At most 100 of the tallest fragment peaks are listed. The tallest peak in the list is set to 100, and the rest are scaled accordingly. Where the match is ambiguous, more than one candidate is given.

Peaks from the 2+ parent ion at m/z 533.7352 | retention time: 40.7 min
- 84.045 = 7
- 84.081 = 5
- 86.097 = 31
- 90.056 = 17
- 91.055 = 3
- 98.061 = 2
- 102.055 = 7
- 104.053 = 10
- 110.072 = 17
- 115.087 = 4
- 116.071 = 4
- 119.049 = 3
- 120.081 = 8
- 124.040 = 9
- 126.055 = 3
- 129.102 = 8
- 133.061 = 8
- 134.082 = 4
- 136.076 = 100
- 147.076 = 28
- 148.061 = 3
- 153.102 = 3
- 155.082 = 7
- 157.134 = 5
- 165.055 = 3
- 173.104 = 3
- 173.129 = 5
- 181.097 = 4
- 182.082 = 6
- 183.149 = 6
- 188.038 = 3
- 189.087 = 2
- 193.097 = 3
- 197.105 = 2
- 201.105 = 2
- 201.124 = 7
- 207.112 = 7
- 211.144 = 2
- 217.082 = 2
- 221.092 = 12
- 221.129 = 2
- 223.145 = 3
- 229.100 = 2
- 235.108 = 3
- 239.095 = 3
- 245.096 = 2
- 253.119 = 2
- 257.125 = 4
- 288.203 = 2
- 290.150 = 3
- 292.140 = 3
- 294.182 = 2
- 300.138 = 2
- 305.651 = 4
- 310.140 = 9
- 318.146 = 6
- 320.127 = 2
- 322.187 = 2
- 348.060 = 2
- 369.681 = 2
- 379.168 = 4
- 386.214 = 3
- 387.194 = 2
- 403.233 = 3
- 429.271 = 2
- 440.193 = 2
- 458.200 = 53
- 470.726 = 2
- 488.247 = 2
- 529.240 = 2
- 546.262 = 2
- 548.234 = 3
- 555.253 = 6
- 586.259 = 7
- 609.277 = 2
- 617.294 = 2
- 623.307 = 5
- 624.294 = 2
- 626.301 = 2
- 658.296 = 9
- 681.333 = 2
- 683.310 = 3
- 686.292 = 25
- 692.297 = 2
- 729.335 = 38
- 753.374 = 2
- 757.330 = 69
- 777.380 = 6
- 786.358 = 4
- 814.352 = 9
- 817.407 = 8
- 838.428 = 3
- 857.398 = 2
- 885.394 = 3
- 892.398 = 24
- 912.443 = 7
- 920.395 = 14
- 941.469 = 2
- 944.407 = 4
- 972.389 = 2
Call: GREDPMAYGA [99%]
Mods: none | Mass error: +0.8 ppm | Bond coverage: 6 of 9 | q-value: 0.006 | Protein match: Ameloblastin (AMBN, Q9NP70) | Residues: 268-277 | Order not shown by the fragments: G1-D4
Fragment matches: imm. Y at 136.08 | b7 at 757.33 | b4 at 458.20 | a7 at 729.34 | y2 at 147.08 | b6 at 686.29 | a8 at 892.40 | y1 at 90.06 | b8 at 920.40 | internal YG at 221.09 | imm. M at 104.05 | a6 at 658.30 | y3 at 310.14 | internal AY-28 at 207.11 | imm. E-18 at 84.05 | imm. E at 102.06 | b5 at 555.25 | b7^2+ at 379.17 | internal YG-28 at 193.10 | internal AY at 235.11 | internal PM-28 at 201.11 | b2-17 at 197.11 | internal PM at 229.10 | internal PMA at 300.14 | b4-18 at 440.19

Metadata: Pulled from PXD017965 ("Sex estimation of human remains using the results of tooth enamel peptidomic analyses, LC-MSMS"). Taxonomy: Homo sapiens. Sample details: material: tooth enamel (archaeological remains). The spectra come from peptides that were not subjected to protease digestion. Acquisition instrument: Q Exactive.